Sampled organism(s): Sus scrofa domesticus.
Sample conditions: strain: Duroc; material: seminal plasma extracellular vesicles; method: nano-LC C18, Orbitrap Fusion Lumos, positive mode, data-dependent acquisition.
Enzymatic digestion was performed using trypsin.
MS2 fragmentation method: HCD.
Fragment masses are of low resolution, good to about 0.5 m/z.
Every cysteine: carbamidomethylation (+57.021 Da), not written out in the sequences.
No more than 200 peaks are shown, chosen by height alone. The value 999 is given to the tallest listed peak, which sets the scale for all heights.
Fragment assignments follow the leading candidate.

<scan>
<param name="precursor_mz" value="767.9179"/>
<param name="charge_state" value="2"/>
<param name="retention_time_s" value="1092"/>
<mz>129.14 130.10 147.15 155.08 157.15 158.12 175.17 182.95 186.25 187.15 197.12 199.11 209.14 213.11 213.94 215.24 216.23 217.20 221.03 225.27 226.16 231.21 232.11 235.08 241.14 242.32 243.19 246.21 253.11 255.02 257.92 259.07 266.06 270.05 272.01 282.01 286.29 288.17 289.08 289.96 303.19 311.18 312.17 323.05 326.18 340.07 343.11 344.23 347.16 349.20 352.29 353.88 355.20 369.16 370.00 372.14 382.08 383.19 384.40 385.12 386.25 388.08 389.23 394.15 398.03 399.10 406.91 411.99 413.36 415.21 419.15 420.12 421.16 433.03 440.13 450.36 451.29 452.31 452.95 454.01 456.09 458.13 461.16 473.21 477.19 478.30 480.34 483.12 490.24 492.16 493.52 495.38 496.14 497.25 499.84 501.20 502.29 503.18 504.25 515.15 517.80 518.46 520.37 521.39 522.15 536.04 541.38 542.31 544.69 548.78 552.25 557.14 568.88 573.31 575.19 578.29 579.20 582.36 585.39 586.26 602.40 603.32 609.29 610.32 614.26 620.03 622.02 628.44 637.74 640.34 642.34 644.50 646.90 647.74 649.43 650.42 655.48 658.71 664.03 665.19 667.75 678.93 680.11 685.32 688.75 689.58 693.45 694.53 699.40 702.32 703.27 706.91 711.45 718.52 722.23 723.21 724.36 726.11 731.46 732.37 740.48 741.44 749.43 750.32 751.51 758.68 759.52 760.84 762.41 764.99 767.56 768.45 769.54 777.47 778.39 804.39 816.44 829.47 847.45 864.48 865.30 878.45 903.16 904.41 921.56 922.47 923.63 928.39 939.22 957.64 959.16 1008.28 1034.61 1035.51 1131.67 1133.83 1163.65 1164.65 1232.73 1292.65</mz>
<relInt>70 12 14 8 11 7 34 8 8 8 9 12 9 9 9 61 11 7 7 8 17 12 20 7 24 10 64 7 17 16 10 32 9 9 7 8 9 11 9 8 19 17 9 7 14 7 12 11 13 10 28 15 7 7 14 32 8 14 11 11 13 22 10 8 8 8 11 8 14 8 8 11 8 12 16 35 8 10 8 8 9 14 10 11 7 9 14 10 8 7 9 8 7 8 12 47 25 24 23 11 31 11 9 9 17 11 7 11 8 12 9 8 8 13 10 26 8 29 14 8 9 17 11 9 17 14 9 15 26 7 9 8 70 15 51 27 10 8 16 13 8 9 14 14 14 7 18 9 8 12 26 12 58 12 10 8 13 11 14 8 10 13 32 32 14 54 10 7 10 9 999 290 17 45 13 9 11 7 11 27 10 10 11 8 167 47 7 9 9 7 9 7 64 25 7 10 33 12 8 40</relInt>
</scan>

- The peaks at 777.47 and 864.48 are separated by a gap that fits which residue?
  Observed 87.01, residue mass 87.03, matched to serine (S).

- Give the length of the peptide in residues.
  It has 14 residues.

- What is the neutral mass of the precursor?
  Taking the proton mass 1.00728 off the m/z and then multiplying by 2 gives 1533.821 Da.

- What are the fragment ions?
  175.17 (y_1), 232.11 (y_2), 303.19 (y_3), 450.36 (y_4), 578.29 (y_5), 649.43 (y_6), 777.47 (y_7), 864.48 (y_8), 921.56 (y_9), 1034.61 (y_10), 517.80 (y_10^2), 1163.65 (y_11), 582.36 (y_11^2), 1292.65 (y_12), 646.90 (y_12^2), 711.45 (y_13^2), 243.19 (b_2), 372.14 (b_3), 501.20 (b_4), 614.26 (b_5), 1232.73 (b_11), 157.15 (y_1-H2O), 847.45 (y_8-NH3), 215.24 (a_2), 473.21 (a_4), 758.68 (precursor-H2O^2), 451.29 (y_4 iso1), 579.20 (y_5 iso1), 650.42 (y_6 iso1), 778.39 (y_7 iso1), 865.30 (y_8 iso1), 922.47 (y_9 iso1), 1035.51 (y_10 iso1), 1164.65 (y_11 iso1)

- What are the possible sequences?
  IEEELGSKAKFAGR
Confidence: firm
Next best: n/a

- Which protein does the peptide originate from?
  phosphopyruvate hydratase (ENO1, A0A0B8RSY9), residues 413 to 426.